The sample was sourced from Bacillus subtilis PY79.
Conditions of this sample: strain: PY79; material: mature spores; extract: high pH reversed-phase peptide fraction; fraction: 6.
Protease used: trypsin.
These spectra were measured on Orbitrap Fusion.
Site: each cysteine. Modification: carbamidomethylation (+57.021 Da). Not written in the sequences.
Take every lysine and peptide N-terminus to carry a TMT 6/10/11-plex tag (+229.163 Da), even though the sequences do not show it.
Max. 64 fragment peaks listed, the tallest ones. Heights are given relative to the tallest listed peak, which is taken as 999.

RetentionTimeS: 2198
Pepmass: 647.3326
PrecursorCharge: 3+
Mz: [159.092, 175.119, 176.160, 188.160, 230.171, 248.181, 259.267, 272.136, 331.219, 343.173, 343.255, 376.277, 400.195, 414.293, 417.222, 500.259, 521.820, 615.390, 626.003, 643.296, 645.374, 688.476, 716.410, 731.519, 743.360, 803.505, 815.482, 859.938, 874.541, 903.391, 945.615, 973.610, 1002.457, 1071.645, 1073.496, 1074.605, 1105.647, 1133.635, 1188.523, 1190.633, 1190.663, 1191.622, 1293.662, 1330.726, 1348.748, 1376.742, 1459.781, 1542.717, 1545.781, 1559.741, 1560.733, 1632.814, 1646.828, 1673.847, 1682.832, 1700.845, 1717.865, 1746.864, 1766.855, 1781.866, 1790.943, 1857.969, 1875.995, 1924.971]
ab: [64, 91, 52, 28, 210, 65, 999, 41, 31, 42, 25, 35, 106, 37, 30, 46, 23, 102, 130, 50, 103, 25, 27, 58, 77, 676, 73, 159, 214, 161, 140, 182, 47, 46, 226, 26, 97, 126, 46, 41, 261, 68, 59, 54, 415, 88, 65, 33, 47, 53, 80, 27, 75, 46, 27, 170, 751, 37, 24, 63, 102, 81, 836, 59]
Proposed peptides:
1) TKDAVCGWM(ox)QNR (prob. 0.99)
Mods: oxidation on M9 | Theoretical neutral mass: 1938.9810 Da | Error: -2.6 ppm | Share of listed intensity explained: 44% | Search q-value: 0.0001 | Protein's organism: Bacillus subtilis | Observed mass: 1938.976 Da | Stretches of unproven order: Q10-N11
Fragment assignments: 175.119 y1 | 417.222 y3 | 331.219 b1 | 688.476 b2 | 803.505 b3 | 874.541 b4 | 973.610 b5 | 1133.635 b6 | 1190.663 b7 | 1376.742 b8 | 272.136 y2-NH3 | 400.195 y3-NH3 | 500.259 y4-CH4SO | 743.360 y6-CH4SO | 903.391 y7-CH4SO | 1002.457 y8-CH4SO | 1073.496 y9-CH4SO | 1188.523 y10-CH4SO | 1545.781 y11-CH4SO | 1459.781 b9-CH4SO | 945.615 a5 | 1105.647 a6 | 1348.748 a8 | 626.003 precursor-CH4SO^3 | 159.092 W immonium | 230.171 intact tag